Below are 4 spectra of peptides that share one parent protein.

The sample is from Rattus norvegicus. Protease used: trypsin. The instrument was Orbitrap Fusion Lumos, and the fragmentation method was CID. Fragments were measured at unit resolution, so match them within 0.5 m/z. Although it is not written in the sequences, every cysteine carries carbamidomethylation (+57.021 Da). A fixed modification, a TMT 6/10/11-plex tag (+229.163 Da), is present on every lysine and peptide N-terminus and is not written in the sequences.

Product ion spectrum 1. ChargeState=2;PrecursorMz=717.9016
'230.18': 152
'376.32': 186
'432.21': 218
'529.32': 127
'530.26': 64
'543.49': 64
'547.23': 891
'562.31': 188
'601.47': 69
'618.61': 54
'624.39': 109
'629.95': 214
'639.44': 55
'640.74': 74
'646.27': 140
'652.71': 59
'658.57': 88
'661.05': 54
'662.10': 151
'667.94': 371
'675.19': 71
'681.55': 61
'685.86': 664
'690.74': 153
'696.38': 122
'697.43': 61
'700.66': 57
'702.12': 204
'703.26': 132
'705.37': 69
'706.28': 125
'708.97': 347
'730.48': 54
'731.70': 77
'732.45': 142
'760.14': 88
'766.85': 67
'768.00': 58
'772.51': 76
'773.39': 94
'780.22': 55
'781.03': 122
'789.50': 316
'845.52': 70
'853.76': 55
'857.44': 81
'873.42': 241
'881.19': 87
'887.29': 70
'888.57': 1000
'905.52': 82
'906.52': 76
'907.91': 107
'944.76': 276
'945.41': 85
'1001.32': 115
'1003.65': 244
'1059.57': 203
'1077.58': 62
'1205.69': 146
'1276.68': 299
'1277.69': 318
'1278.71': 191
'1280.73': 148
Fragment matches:
  376.32 y1
  432.21 b2
  529.32 b3-H2O
  547.23 b3
  562.31 y2
  646.27 b4
  708.97 p-H2O++
  732.45 y4
  772.51 y5-NH3
  789.50 y5
  845.52 a7
  873.42 b7
  888.57 y6
  1003.65 y7
  1059.57 b8
Peptide matches: {"SDDVGGLWK": "99%"}

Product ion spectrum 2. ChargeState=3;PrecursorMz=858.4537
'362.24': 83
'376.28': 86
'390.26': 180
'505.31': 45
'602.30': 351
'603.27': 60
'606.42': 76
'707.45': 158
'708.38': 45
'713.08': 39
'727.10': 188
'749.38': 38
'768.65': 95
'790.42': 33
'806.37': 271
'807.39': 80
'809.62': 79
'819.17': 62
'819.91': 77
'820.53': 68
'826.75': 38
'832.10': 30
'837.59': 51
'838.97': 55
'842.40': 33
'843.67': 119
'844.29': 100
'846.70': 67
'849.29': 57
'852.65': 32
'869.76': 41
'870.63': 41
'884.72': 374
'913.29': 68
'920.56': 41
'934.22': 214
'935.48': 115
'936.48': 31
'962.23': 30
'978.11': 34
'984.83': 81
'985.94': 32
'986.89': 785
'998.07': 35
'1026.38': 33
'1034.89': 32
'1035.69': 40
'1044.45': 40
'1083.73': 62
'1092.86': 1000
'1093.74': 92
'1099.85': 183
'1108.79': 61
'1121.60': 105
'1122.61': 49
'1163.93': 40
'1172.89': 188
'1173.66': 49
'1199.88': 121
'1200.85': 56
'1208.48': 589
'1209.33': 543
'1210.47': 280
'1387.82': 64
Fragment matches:
  362.24 a1
  376.28 y1
  390.26 b1
  505.31 y2
  602.30 b3
  603.27 b3 13C
  606.42 y3
  707.45 y4
  708.38 y4 13C
  727.10 b9++
  749.38 b4
  768.65 y9++
  806.37 y5
  807.39 y5 13C
  819.17 y10++
  819.91 b10++
  884.72 b11++
  934.22 b12++
  935.48 y6
  936.48 y6 13C
  984.83 b13++
  986.89 y13++
  1092.86 y15++
  1099.85 b15++
  1121.60 y7
  1122.61 y7 13C
Peptide matches: {"CPDFSTTGKWEVTTEK": "99%"}

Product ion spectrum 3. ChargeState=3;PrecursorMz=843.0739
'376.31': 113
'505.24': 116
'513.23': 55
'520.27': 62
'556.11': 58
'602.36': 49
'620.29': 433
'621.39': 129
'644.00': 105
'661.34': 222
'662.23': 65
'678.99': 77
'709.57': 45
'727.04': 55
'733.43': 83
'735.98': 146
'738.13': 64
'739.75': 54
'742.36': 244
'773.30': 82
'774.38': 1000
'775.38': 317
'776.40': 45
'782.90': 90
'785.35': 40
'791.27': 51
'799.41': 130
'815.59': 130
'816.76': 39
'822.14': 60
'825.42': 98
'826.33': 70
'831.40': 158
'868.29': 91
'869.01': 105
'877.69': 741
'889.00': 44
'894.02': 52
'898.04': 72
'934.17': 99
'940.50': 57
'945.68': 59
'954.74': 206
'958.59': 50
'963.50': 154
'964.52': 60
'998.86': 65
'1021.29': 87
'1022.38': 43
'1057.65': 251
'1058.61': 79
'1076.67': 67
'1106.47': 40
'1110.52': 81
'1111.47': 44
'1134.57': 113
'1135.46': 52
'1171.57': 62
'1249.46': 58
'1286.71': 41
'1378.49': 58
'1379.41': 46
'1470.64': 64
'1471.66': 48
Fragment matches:
  376.31 y1
  505.24 y2
  520.27 a3
  602.36 y3-H2O
  620.29 y3
  621.39 y3 13C
  644.00 b10++
  661.34 b4
  662.23 b4 13C
  678.99 y9++
  709.57 b11++
  733.43 y4
  735.98 y10++
  774.38 b5
  775.38 b5 13C
  782.90 b12++
  785.35 y11++
  831.40 y5-NH3 or b13-H2O++
  868.29 y13-H2O++
  877.69 y13++
  889.00 b14-H2O++
  898.04 b14++
  934.17 y14++
  940.50 b7-H2O
  954.74 b15++
  958.59 b7
  963.50 y6
  964.52 y6 13C
  1057.65 b8
  1058.61 b8 13C
  1076.67 b17++
  1110.52 y7
  1111.47 y7 13C
  1171.57 b9
  1286.71 b10
  1470.64 y10
  1471.66 y10 13C
Peptide matches: {"GTCILPSVNDMM(+15.99)DDIDEK": "95%", "GTCILPSVNDM(+15.99)MDDIDEK": "5%"}

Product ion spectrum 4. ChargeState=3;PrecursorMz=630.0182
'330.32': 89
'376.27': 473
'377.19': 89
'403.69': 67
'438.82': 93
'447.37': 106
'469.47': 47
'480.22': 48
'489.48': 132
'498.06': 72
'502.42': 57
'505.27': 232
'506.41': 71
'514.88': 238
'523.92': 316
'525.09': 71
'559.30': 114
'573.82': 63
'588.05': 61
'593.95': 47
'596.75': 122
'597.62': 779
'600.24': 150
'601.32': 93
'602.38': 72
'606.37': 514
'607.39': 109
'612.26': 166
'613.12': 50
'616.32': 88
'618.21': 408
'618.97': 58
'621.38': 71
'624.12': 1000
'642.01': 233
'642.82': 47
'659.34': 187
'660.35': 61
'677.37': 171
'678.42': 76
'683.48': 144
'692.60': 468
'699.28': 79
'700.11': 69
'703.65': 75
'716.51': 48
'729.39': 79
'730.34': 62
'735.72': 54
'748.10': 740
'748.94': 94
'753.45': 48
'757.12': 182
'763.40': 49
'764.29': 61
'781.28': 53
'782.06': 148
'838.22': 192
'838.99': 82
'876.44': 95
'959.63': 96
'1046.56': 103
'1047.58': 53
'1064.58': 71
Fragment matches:
  376.27 y1
  377.19 y1 13C
  447.37 y6-H2O++
  480.22 b6-H2O++
  489.48 b6++
  505.27 y2
  506.41 y2 13C
  523.92 b7-H2O++
  597.62 b8-H2O++
  600.24 b3
  606.37 y3
  607.39 y3 13C
  624.12 p-H2O+++
  642.01 b9++
  659.34 y4-H2O
  677.37 y4
  678.42 y4 13C
  683.48 b10-H2O++
  692.60 b10++
  748.10 b11-H2O++
  757.12 b11++
  763.40 b4
  876.44 b5
  1046.56 b7-H2O
  1064.58 b7
Peptide matches: {"LQEYITSFATEK": "99%"}

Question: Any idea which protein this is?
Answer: Flavin-containing monooxygenase 3 (Fmo3, Q9EQ76).

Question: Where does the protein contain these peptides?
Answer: SDDVGGLWK (34-42), LQEYITSFATEK (87-98), CPDFSTTGKWEVTTEK (116-131), GTCILPSVNDMMDDIDEK (395-412).

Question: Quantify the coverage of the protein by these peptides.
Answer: They account for 55 of the protein's 531 residues (10%).